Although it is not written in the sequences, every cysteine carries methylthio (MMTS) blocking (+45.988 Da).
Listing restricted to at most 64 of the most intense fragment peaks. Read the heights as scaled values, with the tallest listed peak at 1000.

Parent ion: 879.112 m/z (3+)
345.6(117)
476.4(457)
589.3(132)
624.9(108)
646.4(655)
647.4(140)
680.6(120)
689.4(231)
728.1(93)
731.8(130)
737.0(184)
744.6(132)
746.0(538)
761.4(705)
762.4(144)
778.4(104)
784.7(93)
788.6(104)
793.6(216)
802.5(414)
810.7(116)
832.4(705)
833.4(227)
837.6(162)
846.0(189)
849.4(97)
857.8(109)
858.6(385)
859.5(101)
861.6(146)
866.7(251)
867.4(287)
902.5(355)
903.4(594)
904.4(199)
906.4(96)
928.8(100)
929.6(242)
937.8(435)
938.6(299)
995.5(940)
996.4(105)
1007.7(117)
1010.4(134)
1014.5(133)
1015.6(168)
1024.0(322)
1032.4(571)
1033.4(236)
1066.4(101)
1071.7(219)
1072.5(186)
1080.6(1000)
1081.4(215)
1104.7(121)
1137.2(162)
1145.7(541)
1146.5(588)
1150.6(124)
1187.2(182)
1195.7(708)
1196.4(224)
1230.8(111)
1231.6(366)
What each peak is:
- 476.4: y4
- 589.3: y5
- 624.9: b11 2+
- 646.4: y6
- 647.4: y6 iso1
- 689.4: b12 2+
- 737.0: b13-H2O 2+
- 746.0: b13 2+
- 761.4: y7
- 762.4: y7 iso1
- 778.4: b7
- 793.6: b14-H2O 2+
- 802.5: b14 2+
- 832.4: y8
- 833.4: y8 iso1
- 867.4: b15 2+
- 902.5: b16 2+
- 903.4: y9
- 904.4: y9 iso1
- 906.4: b8
- 937.8: b17 2+
- 995.5: b18 2+
- 1007.7: y19 2+
- 1024.0: b19 2+
- 1032.4: y10
- 1033.4: y10 iso1
- 1071.7: y20 2+ or b20-H2O 2+
- 1080.6: b20 2+
- 1137.2: b21-H2O 2+
- 1145.7: y11
- 1146.5: b21 2+
- 1195.7: b22 2+
Putative peptide: IENHQGVQNLDEIIEAADGIMVAR
Chance of being right: 99%
Mods: none; Chemical formula: C111H183N33O39S; Calculated mass: 2634.3072 Da; Bonds covered: 15 of 23; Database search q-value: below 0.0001; Neutral mass: 2634.314 Da

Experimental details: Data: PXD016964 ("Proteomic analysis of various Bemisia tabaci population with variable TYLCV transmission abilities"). The analysed material came from Bemisia tabaci. Whole-body proteomes of nine laboratory-reared whitefly populations from two cryptic species (MEAM1 and MED) differing in their ability to transmit Tomato yellow leaf curl virus were compared. The aim was to find insect and bacterial symbiont proteins associated with efficient virus transmission, with three biological and three technical replicates per population. Conditions of this sample: material: whole adult insects; medium: cotton seedlings. Enzymatic digestion was performed using trypsin. These spectra were measured on LTQ Orbitrap Velos. Low-resolution MS/MS; allow 0.5 m/z on fragment masses.